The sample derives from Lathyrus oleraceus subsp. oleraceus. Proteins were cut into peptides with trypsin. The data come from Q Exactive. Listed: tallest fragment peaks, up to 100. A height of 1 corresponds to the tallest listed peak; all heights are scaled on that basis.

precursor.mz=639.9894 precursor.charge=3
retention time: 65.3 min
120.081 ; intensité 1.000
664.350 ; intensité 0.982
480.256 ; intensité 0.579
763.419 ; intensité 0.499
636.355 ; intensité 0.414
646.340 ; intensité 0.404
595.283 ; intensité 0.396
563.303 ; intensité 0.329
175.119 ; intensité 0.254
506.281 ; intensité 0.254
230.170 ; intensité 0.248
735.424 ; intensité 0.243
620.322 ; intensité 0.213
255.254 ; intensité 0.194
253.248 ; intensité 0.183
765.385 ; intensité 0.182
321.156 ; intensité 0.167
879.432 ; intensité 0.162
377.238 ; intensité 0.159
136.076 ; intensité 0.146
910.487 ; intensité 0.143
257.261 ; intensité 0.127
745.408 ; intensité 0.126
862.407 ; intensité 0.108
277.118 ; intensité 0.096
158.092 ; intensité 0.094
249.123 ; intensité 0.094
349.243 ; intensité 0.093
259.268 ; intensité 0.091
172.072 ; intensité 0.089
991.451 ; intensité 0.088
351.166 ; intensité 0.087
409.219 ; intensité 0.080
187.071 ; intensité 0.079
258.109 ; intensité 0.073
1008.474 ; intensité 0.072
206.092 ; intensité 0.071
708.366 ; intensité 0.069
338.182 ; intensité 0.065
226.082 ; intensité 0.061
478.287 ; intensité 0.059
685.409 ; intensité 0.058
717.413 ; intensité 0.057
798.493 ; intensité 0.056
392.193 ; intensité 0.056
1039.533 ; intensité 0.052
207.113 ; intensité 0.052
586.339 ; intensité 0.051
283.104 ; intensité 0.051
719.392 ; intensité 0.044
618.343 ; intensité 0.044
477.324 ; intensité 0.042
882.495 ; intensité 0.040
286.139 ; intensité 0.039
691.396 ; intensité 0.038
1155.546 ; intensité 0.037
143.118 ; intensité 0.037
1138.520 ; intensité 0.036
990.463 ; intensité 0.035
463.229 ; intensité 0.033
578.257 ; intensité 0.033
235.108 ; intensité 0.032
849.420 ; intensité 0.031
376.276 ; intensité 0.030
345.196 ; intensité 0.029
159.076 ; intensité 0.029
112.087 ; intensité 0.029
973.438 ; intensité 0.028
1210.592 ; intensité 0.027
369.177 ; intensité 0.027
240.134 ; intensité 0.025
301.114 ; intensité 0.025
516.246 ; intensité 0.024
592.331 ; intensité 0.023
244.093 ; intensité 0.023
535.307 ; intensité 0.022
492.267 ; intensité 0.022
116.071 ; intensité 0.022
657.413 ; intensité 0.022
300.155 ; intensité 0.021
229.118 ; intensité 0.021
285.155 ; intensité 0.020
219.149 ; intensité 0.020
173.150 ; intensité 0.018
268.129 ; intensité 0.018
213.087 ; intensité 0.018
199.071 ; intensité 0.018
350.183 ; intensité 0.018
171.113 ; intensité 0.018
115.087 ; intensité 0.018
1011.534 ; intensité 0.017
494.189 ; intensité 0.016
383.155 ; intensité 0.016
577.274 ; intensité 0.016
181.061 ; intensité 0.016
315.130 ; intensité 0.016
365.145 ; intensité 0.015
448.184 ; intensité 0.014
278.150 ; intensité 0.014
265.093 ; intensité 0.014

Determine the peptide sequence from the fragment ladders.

For precursor m/z 639.9894 and charge 3+: neutral mass 1916.946 Da.

y series, C-terminal residue first, counted from water plus a proton (19.018):
y1 175.119: +156.101 = R
y2 338.182: +163.063 = Y
y3 409.219: +71.037 = A
y4 480.256: +71.037 = A
y5 595.283: +115.027 = D
y6 708.366: +113.083 = L/I
y7 765.385: +57.019 = G
y8 879.432: +114.047 = N
y9 1008.474: +129.042 = E
y10 1155.546: +147.072 = F
Remaining mass between the last y ion and MH+: 762.41 = a gap that this step does not resolve

From a start of one proton (1.007), the b ions read from the N-terminal end:
b1 377.238: +376.231 = F with the terminal +229.16
b2 506.281: +129.043 = E
b3 563.303: +57.022 = G
b4 664.350: +101.047 = T
b5 763.419: +99.069 = V
b6 910.487: +147.068 = F
b7 1039.533: +129.046 = E
b9 1210.592: +171.059 = possibly G + N

Calculated mass 1916.947 Da; matched peptide [TMT6plex]-FEGTVFENGIDAAYR. Note that the steps do not separate L from I.

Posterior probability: 99%
Annotated peaks:
mz,ion
175.119,y1
338.182,y2
409.219,y3
480.256,y4
595.283,y5
708.366,y6
765.385,y7
879.432,y8
1008.474,y9
1155.546,y10
377.238,b1
506.281,b2
563.303,b3
664.350,b4
763.419,b5
910.487,b6
1039.533,b7
1210.592,b9
158.092,y1-NH3
321.156,y2-NH3
392.193,y3-NH3
463.229,y4-NH3
577.274,y5-H2O
578.257,y5-NH3
862.407,y8-NH3
990.463,y9-H2O
991.451,y9-NH3
1138.520,y10-NH3
646.340,b4-H2O
745.408,b5-H2O
349.243,a1
478.287,a2
535.307,a3
636.355,a4
735.424,a5
882.495,a6
1011.534,a7
143.118,int(GI-CO)
159.076,int(GT)
171.113,int(GI)
172.072,int(NG)
187.071,int(EG)
207.113,int(AY-CO)
226.082,int(EN-H2O)
229.118,int(ID)
235.108,int(AY)
244.093,int(EN)
249.123,int(FE-CO)
258.109,int(DAA)
277.118,int(FE)
283.104,int(ENG-H2O)
285.155,int(NGI)
286.139,int(GID)
300.155,int(IDA)
301.114,int(ENG)
448.184,int(FENG)
112.087,imm(R-NH3)
120.081,imm(F)
136.076,imm(Y)
230.170,intact tag